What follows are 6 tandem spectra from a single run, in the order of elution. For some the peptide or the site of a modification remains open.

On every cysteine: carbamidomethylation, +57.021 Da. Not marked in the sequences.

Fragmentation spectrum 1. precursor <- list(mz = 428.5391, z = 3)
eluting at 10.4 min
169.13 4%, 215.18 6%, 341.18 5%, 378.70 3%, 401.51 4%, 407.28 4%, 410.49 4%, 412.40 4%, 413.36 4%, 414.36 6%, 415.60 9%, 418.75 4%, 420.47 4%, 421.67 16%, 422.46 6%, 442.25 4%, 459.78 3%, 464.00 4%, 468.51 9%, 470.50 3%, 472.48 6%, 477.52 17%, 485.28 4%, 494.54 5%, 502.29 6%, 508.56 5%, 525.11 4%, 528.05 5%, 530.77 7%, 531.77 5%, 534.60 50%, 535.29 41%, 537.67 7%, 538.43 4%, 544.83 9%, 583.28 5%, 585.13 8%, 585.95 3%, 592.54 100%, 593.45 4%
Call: VDDAAYN[Deamidated]KQMK
Probability correct: 0.90
Other candidates: VDDAAYNKQ[Deamidated]MK (0.05)
Localization is not certain.
Source protein: Lipoprotein, FMN-binding protein (lp_1070, F9UMN8)
Ions assigned (top candidate):
b2	215.18
b4	401.51
b5	472.48
y4	534.60
y9^2+	535.29
y10^2+	592.54

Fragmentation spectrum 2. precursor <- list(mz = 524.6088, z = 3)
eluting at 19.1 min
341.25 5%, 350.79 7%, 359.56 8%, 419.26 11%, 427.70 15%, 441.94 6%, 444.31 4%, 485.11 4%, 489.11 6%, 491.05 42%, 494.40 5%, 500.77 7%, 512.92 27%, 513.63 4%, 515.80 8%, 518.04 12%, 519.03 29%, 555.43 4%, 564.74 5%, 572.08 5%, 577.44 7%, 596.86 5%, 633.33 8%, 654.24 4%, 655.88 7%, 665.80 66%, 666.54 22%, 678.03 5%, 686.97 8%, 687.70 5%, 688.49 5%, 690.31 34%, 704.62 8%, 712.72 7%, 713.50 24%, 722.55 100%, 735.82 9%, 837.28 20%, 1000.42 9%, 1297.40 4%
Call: KLSN[Deamidated]KYFGGNVTDK
Probability correct: 0.95
Source protein: Cystine ABC transporter, substrate binding protein (lp_3209, F9UTB5)
Ions assigned:
y8^2+	419.26
b7^2+	441.94
y9^2+	500.77
y10^2+	564.74
y6	633.33
b12^2+	655.88
y12^2+	665.80
y7	690.31
b13^2+ or y13-H2O^2+	713.50
y13^2+	722.55
y8	837.28
y9	1000.42

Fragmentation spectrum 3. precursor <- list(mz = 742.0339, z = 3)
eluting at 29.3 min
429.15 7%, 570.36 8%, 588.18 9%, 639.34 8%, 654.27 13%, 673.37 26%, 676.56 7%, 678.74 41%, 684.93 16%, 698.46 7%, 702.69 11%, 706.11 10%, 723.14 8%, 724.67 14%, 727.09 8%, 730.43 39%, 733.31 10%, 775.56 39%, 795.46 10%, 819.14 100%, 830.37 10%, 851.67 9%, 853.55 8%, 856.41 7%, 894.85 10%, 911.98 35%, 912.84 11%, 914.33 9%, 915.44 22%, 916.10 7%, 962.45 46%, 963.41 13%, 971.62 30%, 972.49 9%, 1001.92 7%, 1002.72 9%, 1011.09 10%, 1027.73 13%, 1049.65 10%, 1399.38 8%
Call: TAQTWSPTGWHN[Deamidated]QPITVNGK
Probability correct: 0.35
Other candidates: TAQTWSPTGWHN[Deamidated]QPLTVNGK (0.35); TAQTWSPTGWHNQPITVN[Deamidated]GK (0.25)
Ions assigned (top candidate):
y8^2+	429.15
b5-H2O	570.36
b5	588.18
y12^2+	676.56
b12^2+ or y18^3+	684.93
y13^2+	727.09
y14^2+	775.56
y15^2+	819.14
y16^2+	911.98
y17^2+	962.45
y9	971.62
y9 13C	972.49
b18-H2O^2+	1001.92
b18^2+	1011.09

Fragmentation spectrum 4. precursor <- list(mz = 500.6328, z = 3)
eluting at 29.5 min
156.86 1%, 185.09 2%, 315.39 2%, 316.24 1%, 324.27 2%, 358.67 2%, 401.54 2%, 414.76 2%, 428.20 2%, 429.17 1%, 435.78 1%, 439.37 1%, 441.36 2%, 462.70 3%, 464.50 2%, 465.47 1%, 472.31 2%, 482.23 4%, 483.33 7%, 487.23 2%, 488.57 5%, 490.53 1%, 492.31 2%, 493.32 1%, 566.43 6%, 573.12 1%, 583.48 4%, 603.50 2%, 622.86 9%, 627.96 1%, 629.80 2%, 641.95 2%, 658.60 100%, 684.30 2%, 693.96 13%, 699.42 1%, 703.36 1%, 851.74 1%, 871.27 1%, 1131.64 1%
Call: LAALNQ[Deamidated]QLTKTLGK
Probability correct: 0.40
Other candidates: LAALNQQ[Deamidated]LTKTLGK (0.35); LAALN[Deamidated]QQLTKTLGK (0.10)
Localization is not certain.
Source protein: Lipoprotein (lp_1812, F9UPF5)
Ions assigned (top candidate):
b5	483.33
y10^2+	566.43
b11-H2O^2+	583.48
y11^2+	622.86
y12^2+	658.60
y13^2+	693.96

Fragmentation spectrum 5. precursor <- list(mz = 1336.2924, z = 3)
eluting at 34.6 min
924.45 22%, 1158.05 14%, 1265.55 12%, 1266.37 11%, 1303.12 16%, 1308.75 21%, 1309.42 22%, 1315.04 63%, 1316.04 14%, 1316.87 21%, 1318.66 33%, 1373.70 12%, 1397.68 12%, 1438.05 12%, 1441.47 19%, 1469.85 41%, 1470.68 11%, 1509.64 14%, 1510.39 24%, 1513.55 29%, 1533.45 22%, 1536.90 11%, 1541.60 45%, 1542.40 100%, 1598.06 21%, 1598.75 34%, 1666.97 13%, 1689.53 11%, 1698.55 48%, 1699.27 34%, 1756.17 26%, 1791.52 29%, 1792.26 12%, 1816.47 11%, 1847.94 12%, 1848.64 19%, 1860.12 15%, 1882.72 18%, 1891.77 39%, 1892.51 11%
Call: SHSIADSLLGSGSYTSEYNFTTGTRPQNVGANQEGGM[Oxidation]R via the M+1 peak
Probability correct: 0.45
Other candidates: SHSIADSLLGSGSYTSEYN[Deamidated]FTTGTRPQNVGANQEGGM[Oxidation]R (0.15); SHSIADSLLGSGSYTSEYNFTTGTRPQN[Deamidated]VGANQEGGM[Oxidation]R (0.05); something unlisted (0.35)
Ions assigned (top candidate):
b9	924.45
y23^2+	1265.55
y13	1373.70
y25^2+	1397.68
y26^2+	1441.47
y27^2+	1469.85
y28^2+	1513.55
y29^2+	1541.60
y30^2+	1598.06
y32-H2O^2+	1689.53
y32^2+	1698.55
y33^2+	1756.17
y34^2+	1791.52
y35^2+	1847.94
y36^2+	1891.77

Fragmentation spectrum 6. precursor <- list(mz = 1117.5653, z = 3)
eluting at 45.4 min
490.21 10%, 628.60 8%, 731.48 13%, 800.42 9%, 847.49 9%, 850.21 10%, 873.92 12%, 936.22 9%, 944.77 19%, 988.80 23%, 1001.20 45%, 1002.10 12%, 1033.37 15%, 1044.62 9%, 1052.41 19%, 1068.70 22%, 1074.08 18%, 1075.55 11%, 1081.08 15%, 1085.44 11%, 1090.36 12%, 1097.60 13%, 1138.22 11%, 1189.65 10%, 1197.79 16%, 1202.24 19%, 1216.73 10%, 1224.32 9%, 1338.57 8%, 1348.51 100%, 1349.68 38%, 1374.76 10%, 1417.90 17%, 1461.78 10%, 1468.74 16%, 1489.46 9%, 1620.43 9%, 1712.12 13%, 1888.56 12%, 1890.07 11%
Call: WADMVAAEKQLMN[Deamidated]DQGVIPIYQQASATLTR via the M+1 peak
Probability correct: 0.65
Other candidates: WADMVAAEKQLMNDQ[Deamidated]GVIPIYQQASATLTR via the M+1 peak (0.25)
Source protein: Oligopeptide ABC transporter, substrate binding protein (oppA, F9UN51)
Ions assigned (top candidate):
y4	490.21
b8 or y16^2+	873.92
b17-NH3^2+ or b17-H2O^2+	936.22
b17^2+	944.77
y18^2+	988.80
b18^2+	1001.20
y10	1138.22
y24^2+	1338.57
y12	1348.51
y12 13C	1349.68
b13	1489.46
b17	1888.56

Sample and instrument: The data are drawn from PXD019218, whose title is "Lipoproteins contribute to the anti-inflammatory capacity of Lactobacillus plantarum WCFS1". Origin (species): Lactiplantibacillus plantarum WCFS1. Culture supernatant proteins TCA-precipitated, SDS-PAGE, five gel slices per sample, in-gel trypsin digestion, C18 cleanup, nanoLC (EASY-nLC) on LTQ Orbitrap XL, label-free quantitation. Sample details: strain: WCFS1; material: culture supernatant proteins; medium: chemically defined medium; extract: TCA precipitation, SDS-PAGE gel slices; genotype: lgt deletion mutant; fraction: gel slice 5. Digestion protease: trypsin. Note that fragmentation was by CID. Fragment tolerance: 0.5 m/z.